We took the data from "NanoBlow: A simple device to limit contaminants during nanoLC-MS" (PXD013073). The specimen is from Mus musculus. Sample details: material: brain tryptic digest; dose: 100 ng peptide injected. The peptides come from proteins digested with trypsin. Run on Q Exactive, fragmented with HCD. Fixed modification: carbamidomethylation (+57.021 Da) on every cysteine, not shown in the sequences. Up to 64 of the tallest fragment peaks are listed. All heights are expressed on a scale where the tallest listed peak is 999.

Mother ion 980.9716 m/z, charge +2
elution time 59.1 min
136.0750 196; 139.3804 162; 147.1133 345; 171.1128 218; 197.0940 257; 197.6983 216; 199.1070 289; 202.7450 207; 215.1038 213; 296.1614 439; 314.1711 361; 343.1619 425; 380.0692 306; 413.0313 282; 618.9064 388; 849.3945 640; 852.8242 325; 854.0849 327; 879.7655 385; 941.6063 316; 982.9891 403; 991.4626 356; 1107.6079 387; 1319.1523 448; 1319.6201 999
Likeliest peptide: TPGSWLQAEAAGQSSDDIK
Probability correct: 0.90
Other contenders: nothing close
Molecular formula: C83H129N23O32
Backbone bonds with an ion: 6 of 18
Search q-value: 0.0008
Organism: Mus musculus
Observed mass: 1959.929 Da
Assignments:
136.0750 196 "none"; 139.3804 162 "none"; 147.1133 345 "y1"; 171.1128 218 "a2"; 197.0940 257 "none"; 197.6983 216 "none"; 199.1070 289 "b2"; 202.7450 207 "none"; 215.1038 213 "none"; 296.1614 439 "none"; 314.1711 361 "none"; 343.1619 425 "b4"; 380.0692 306 "none"; 413.0313 282 "none"; 618.9064 388 "none"; 849.3945 640 "y8"; 852.8242 325 "none"; 854.0849 327 "none"; 879.7655 385 "none"; 941.6063 316 "none"; 982.9891 403 "none"; 991.4626 356 "y10"; 1107.6079 387 "none"; 1319.1523 448 "none"; 1319.6201 999 "y13"